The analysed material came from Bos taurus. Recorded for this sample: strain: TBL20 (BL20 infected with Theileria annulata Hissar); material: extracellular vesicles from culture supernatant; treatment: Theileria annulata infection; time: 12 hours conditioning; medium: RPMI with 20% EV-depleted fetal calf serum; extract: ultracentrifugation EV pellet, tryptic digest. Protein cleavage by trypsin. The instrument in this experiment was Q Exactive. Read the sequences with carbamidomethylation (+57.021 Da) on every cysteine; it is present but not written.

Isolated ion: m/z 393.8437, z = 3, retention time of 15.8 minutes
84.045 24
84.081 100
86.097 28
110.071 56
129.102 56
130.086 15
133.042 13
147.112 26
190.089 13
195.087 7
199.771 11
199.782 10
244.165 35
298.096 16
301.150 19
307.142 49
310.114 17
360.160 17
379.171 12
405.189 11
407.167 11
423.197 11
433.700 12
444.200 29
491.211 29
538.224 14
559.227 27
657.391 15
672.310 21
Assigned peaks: y1+ +K 147.112, y2+ +C 307.142, y3+ +H 444.200, y4+ +D 559.227, y5+ +L 672.310, y6++ +H 405.189, y7++ +G 433.700, y8++ +D 491.211, y9+++ +P 360.160, y1-H2O+ 129.102, y1-NH3+ 130.086, int(GH) 195.087, int(HC) 298.096, int(DGH) 310.114, int(PDGH) 407.167, int(DGHL) 423.197, immonium K-NH3 84.081, immonium L/I 86.097, immonium H 110.071, immonium C(cam) 133.042
Candidate sequences:
  TPDGHLDHCK - secure, 99%
Calculated monoisotopic mass: 1178.5139 Da
Mass error: -3.9 ppm
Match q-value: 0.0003
From protein: Solute carrier family 7 member 1 (SLC7A1, F1N5P6)
Species: Bos taurus
Precursor neutral mass: 1178.509 Da